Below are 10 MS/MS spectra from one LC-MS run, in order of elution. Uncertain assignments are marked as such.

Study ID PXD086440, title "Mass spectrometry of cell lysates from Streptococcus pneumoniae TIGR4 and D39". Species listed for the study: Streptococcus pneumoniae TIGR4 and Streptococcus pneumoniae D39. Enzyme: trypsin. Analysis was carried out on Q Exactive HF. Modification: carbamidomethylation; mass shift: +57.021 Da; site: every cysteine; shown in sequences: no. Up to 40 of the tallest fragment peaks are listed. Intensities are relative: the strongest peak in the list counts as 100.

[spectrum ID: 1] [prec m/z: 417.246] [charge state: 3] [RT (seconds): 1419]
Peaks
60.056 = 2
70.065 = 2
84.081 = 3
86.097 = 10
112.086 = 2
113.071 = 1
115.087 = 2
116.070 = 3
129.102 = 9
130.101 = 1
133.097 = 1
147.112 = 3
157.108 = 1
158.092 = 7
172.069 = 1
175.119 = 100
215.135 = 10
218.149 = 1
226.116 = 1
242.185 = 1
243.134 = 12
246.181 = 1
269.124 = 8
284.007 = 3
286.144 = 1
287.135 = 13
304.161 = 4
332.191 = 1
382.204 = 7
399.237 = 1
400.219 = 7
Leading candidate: no reliable match

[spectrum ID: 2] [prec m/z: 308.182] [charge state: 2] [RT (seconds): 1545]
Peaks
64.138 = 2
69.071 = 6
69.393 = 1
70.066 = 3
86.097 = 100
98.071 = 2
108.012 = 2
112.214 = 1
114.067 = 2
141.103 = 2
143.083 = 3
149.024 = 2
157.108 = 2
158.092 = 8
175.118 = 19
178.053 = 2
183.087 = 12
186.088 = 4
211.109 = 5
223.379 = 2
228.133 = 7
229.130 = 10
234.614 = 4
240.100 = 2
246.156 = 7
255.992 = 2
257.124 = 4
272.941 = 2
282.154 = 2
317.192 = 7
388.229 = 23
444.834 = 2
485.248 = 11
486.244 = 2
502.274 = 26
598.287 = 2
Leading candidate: unassigned

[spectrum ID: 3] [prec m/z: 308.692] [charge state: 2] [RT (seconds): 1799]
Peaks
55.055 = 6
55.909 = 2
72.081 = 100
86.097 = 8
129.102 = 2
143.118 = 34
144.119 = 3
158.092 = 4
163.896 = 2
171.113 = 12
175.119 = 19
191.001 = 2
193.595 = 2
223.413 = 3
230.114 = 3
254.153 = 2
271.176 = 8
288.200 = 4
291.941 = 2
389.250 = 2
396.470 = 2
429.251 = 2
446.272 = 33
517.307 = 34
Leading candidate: unidentified

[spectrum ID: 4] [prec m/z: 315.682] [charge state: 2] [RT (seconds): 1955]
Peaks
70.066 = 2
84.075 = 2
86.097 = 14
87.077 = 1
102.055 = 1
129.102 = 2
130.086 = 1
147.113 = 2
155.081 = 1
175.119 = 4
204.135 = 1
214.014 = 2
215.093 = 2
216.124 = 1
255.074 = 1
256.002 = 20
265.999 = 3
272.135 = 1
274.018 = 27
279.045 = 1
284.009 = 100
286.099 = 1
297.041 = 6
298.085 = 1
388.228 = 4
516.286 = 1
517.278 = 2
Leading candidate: no peptide assigned

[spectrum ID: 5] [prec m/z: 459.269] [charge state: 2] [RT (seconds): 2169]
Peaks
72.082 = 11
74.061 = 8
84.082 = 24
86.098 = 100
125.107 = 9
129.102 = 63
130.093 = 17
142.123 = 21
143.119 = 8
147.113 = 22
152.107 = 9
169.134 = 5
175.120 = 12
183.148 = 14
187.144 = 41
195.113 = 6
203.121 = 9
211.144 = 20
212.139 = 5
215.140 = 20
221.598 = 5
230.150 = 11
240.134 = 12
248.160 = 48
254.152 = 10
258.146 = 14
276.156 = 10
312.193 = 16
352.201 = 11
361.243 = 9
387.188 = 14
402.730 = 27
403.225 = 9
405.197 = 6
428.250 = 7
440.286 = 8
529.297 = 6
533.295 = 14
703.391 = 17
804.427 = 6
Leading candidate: LTGIKEEK
Match confidence: fairly confident, 95%
Residues the ladder does not order: G3-I4
Matched peaks:
mz,ion
147.11,y_1
276.16,y_2
405.20,y_3
533.30,y_4
703.39,y_6
352.20,y_6++
402.73,y_7++
215.14,b_2
129.10,y_1-H2O
258.15,y_2-H2O
387.19,y_3-H2O
254.15,b_3-H2O
187.14,a_2
428.25,internal-GIKE
74.06,immonium T
84.08,immonium K-NH3
86.10,immonium L/I

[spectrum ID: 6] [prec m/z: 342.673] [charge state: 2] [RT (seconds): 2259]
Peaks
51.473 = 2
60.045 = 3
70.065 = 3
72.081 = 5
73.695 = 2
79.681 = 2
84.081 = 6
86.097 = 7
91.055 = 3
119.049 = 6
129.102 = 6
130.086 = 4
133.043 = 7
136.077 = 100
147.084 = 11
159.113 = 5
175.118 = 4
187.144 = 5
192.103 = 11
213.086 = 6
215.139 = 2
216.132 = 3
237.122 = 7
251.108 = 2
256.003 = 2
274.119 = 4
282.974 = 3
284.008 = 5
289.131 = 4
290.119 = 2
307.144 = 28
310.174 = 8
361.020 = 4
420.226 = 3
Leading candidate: not identified

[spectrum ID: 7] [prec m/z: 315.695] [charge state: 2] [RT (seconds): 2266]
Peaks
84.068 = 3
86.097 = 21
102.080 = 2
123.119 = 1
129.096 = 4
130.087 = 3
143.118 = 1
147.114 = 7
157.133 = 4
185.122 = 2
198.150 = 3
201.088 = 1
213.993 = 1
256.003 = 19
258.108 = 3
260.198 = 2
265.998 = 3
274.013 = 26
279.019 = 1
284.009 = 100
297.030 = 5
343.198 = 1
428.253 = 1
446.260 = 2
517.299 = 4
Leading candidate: no confident match

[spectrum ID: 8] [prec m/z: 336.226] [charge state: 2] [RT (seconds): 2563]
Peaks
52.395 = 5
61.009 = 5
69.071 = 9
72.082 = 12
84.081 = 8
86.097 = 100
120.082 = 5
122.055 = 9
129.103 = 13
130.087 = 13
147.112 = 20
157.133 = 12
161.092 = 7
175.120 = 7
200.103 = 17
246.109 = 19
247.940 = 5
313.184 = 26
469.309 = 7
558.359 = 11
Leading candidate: no confident match

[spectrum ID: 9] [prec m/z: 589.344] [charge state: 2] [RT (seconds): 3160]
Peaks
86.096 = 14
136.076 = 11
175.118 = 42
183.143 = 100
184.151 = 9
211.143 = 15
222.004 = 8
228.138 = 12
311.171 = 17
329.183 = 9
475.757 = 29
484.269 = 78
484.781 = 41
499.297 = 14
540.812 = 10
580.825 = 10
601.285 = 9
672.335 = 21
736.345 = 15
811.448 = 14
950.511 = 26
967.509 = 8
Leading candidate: IPRTVLDAHR
Match confidence: tentative, 40%
Other candidates: something unlisted [tentative, 60%]
Matched peaks:
mz,ion
175.12,y_1
811.45,y_7
484.27,y_8++
211.14,b_2
950.51,y_8-NH3
475.76,y_8-NH3++
580.83,prec-NH3++
86.10,immonium L/I

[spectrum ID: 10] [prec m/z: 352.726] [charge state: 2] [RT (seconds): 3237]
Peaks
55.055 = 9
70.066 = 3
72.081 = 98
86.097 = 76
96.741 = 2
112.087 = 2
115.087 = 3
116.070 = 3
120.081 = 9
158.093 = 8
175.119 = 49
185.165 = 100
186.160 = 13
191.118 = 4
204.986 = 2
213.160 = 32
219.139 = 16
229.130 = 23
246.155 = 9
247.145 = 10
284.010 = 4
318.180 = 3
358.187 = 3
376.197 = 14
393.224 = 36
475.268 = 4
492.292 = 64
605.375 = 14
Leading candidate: none found